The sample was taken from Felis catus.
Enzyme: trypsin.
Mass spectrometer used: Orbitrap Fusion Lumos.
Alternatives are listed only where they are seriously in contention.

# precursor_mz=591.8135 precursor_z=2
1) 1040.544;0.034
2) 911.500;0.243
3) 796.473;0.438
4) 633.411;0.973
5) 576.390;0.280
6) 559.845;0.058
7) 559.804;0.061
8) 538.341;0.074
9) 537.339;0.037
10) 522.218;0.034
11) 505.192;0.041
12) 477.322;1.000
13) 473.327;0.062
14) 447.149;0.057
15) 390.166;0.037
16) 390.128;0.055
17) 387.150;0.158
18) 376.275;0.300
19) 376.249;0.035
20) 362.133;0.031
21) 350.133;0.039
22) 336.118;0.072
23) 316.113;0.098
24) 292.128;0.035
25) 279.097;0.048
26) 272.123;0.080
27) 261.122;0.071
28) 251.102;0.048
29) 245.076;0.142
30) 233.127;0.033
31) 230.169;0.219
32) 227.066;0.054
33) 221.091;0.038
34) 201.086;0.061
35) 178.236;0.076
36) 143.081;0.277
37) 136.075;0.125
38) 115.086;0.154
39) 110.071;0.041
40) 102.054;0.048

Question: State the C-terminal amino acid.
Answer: Lysine, symbol K.

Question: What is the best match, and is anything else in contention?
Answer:
#1 AAEDYGVTK[TMT6plex] (99%)

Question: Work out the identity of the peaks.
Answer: y1 = 376.275, y2 = 477.322, y3 = 576.390, y4 = 633.411, y5 = 796.473, y6 = 911.500, y7 = 1040.544, b2 = 143.081, b3 = 272.123, b4 = 387.150, a2 = 115.086, internal AE = 201.086, internal YG = 221.091, internal ED-H2O = 227.066, internal ED = 245.076, internal DY-CO = 251.102, internal DY = 279.097, internal AED = 316.113, internal DYG = 336.118, imm E = 102.054, imm Y = 136.075, tag ion = 230.169